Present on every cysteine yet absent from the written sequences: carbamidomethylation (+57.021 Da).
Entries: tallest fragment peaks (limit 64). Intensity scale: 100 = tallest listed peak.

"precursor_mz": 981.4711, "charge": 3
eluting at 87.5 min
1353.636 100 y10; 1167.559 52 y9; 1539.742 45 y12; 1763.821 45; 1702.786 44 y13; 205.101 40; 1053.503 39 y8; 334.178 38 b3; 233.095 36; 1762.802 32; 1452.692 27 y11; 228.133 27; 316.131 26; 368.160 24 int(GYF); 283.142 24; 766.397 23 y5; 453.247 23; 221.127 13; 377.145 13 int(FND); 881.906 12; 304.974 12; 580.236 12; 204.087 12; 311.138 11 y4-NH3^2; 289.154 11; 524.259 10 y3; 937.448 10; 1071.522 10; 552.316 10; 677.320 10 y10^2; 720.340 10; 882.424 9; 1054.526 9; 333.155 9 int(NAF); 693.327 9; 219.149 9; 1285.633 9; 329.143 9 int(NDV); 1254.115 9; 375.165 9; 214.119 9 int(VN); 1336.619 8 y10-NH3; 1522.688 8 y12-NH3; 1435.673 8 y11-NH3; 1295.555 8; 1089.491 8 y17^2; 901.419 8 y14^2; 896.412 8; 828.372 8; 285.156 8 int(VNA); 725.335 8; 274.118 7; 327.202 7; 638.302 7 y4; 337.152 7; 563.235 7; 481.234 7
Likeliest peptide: LGYFVNAFNDVYSVWNASEKNYWR
Confidence: confident, 99%
Modified residues: none
Molecular formula: C139H188N34O38
Monoisotopic mass: 2941.3824 Da
Mass error: +3.1 ppm
Cleavages seen: 12 of 23
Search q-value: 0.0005
Source protein: Transcobalamin-like C-terminal domain-containing protein (DPMN_089122, A0A9D4KVD0)
Protein positions: 86-109
Taxon: Dreissena polymorpha
Observed mass: 2941.391 Da
Stretches of unproven order: L1-Y3, F4-A7, F8-D10, A17-E19, Y22-R24

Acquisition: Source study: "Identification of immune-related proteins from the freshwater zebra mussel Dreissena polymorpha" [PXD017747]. Origin (species): Dreissena polymorpha. Enzyme used for proteolysis: trypsin. The instrument used was Q Exactive HF.